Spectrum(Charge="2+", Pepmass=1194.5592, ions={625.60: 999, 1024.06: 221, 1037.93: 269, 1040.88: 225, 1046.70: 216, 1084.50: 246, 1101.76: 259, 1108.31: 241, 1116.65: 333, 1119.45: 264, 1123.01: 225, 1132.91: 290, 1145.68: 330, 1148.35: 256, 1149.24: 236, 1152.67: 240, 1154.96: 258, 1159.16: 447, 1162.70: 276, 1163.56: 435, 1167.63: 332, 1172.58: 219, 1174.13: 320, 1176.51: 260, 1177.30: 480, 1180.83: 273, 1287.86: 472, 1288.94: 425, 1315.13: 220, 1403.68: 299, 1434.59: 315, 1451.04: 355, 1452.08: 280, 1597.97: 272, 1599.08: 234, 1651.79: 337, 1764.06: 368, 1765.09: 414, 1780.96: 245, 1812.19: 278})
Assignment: SGTFAIDVM[+15.9949]YADM[+15.9949]SELPAGVGPK
Probability: 0.90
Chemical formula: C104H162N24O36S2 | Calculated mass: 2387.1025 Da | Mass error: +0.6 ppm | Intensity explained: 42% | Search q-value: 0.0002 | Source protein: Uncharacterized protein (SELMODRAFT_109750, D8S696) | Position in protein: 437-459 | Observed mass: 2387.104 Da | Order not fixed by the main ion series: S1-G2, T3-I6, D7-V8, D12-M13, S14-L16, P17-K23
Identified fragments:
* 625.60 = y7
* 1287.86 = y13
* 1451.04 = y14
* 1597.97 = y15
* 1812.19 = y17
* 1123.01 = y21++
* 1172.58 = b11
* 1434.59 = b13
* 1764.06 = b16
* 1154.96 = b11-H2O
* 1101.76 = b10 or y11
* 1288.94 = y13 isotope
* 1452.08 = y14 isotope
* 1599.08 = y15 isotope
* 1765.09 = b16 isotope

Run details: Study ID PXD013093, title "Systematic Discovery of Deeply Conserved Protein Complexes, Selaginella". The sample was obtained from Selaginella moellendorffii. Conditions of this sample: run type: fraction series; material: green tissue; extract: native protein extract, size exclusion chromatography; fraction: SEC fraction 12. Protein digestion was performed with trypsin. Mass spectrometer: Orbitrap Fusion Lumos. Fragment m/z values are accurate only to about 0.5.